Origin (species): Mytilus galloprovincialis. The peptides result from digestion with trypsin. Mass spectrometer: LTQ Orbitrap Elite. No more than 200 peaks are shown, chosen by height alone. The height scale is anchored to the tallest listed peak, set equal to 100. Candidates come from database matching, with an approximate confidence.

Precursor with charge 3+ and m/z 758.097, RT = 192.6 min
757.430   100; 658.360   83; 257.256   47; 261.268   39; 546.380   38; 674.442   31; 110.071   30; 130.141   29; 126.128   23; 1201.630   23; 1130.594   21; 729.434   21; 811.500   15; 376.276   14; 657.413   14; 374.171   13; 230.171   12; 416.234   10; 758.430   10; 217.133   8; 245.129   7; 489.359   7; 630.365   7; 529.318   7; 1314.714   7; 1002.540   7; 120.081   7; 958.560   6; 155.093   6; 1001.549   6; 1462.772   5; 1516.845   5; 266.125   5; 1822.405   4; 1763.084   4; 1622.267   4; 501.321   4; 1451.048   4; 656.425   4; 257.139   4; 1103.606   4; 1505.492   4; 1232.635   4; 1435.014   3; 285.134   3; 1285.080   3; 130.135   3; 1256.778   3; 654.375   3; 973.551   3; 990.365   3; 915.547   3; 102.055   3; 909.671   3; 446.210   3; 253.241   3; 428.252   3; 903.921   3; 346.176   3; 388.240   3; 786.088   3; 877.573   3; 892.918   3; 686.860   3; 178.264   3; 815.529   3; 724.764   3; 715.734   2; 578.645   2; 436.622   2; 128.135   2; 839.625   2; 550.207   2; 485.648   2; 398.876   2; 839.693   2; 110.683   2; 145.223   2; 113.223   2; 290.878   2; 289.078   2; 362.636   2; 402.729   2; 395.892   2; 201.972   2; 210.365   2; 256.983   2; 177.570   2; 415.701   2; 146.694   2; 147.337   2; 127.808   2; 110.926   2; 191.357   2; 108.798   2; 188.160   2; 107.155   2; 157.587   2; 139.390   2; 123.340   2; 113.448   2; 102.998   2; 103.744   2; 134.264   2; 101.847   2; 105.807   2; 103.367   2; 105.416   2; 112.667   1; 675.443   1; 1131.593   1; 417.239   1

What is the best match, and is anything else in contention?
- [TMT6plex]-GELEVPFEALFHQGLK[TMT6plex], probability 99%

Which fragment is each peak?
658.360 b4+; 546.380 y3+; 674.442 y4+; 110.071 immonium H; 130.141 reporter ion; 126.128 reporter ion; 1201.630 b9+; 1130.594 b8+; 811.500 y5+; 376.276 y1+; 657.413 y4-NH3+; 374.171 internal-PFE; 230.171 cleaved tag; 416.234 b2+; 217.133 internal-PF-CO; 245.129 internal-PF; 489.359 y2+; 630.365 a4+; 529.318 b3+; 1314.714 b10+; 120.081 immonium F; 958.560 y6+; 1001.549 b7+; 266.125 internal-HQ; 501.321 a3+; 656.425 y4-H2O+; 257.139 internal-FH-CO; 285.134 internal-FH; 130.135 reporter ion; 973.551 a7+; 102.055 immonium E; 388.240 a2+; 128.135 reporter ion; 675.443 y4+ isotope; 1131.593 b8+ isotope; 417.239 b2+ isotope